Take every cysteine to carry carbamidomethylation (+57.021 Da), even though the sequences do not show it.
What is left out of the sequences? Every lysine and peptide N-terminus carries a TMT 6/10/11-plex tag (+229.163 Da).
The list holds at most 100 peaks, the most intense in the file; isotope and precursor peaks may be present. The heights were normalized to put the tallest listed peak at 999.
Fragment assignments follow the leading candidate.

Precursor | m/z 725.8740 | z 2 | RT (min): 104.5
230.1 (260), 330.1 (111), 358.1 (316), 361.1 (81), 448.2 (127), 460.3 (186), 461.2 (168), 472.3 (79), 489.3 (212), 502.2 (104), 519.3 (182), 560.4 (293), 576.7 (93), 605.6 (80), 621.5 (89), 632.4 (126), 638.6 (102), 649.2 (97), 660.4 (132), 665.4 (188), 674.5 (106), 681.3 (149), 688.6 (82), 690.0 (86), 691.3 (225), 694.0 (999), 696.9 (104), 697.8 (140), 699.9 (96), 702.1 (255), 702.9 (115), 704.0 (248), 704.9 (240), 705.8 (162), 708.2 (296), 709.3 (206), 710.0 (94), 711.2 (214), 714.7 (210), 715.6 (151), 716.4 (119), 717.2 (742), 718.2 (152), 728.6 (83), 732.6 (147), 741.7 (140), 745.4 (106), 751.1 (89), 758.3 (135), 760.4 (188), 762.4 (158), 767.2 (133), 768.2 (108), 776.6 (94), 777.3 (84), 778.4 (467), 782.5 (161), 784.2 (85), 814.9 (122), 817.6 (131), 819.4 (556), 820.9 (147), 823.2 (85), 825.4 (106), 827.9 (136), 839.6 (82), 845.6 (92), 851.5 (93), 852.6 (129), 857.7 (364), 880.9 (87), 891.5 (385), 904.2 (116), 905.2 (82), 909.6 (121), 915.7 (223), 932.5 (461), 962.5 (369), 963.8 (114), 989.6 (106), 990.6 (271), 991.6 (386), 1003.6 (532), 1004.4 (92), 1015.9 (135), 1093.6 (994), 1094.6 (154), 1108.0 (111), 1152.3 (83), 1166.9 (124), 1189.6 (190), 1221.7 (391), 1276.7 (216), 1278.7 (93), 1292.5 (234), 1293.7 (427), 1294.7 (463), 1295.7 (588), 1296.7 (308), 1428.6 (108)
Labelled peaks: 358.1: b1, 448.2: y3, 472.3: b2-NH3, 489.3: b2, 519.3: y4, 560.4: b3, 632.4: y5, 691.3: b4, 717.2: precursor-H2O^2, 760.4: y6, 819.4: b5, 891.5: y7, 932.5: b6, 962.5: y8, 1003.6: b7, 1093.6: y9, 1094.6: y9 iso1, 1189.6: b8, 1276.7: b9
Interpretation: QMAMQIAWSR
Chance of being right: 0.99
Modified residues: only the fixed ones
Formula: C60[13C]4H104N17[15N]O16S2
Error: -6.1 ppm
Cleavages seen: 9 of 9
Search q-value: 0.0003
Residues whose order the peaks leave open: none

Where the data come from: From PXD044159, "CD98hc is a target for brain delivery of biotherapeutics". Source species: Homo sapiens. Digestion: trypsin. Spectra were acquired by CID fragmentation; the instrument was Orbitrap Fusion. Fragment tolerance: 0.5 m/z.